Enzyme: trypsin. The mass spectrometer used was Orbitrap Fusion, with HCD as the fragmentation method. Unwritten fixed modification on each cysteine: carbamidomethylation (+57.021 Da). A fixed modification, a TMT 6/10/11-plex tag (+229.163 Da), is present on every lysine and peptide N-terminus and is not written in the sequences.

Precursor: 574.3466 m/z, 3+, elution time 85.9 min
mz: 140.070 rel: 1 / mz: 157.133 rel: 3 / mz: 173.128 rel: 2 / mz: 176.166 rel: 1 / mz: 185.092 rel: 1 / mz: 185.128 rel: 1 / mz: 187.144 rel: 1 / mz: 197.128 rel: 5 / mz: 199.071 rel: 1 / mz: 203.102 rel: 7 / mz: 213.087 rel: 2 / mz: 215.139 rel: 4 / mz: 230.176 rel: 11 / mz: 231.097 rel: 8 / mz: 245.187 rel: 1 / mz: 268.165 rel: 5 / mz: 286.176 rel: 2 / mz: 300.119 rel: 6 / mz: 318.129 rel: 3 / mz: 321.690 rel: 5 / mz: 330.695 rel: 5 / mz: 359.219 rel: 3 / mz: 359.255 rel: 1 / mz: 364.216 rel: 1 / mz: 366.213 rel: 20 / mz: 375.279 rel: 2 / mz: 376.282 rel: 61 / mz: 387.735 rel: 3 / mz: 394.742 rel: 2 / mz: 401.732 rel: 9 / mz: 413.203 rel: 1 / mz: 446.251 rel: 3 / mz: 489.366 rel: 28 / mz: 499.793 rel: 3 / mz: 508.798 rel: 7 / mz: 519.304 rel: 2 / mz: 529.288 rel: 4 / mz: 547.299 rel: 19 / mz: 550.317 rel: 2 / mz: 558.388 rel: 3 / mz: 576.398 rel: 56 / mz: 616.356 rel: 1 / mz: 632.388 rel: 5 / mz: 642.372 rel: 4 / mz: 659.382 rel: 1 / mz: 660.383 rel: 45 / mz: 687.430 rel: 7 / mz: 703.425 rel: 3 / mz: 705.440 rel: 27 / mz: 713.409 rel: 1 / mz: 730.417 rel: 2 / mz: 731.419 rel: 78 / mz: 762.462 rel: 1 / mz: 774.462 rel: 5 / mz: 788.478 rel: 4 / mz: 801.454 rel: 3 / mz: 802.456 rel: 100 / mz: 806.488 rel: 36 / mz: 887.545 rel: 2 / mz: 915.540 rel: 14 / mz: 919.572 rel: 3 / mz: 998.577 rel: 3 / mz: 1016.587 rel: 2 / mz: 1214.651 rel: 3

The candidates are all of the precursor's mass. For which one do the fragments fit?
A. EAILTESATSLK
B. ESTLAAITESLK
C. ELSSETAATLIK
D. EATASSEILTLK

Candidate B, ESTLAAITESLK.

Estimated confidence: confident
Peaks accounted for:
mz,ion
157.133,internal LA-CO
185.128,internal LA
187.144,internal TL-CO
197.128,internal TL-H2O
203.102,internal TE-CO
213.087,internal TE-H2O
215.139,internal TL
231.097,internal TE
245.187,y2++
359.219,b1
359.255,y1-NH3
376.282,y1
394.742,y5-H2O++
446.251,b2
489.366,y2
519.304,a3
529.288,b3-H2O
547.299,b3
558.388,y3-H2O
576.398,y3
632.388,a4
642.372,b4-H2O
660.383,b4
687.430,y4-H2O
703.425,a5
705.440,y4
713.409,b5-H2O
731.419,b5
774.462,a6
788.478,y5-H2O
802.456,b6
806.488,y5
887.545,a7
915.540,b7
919.572,y6
998.577,b8-H2O
1016.587,b8
1214.651,b10-H2O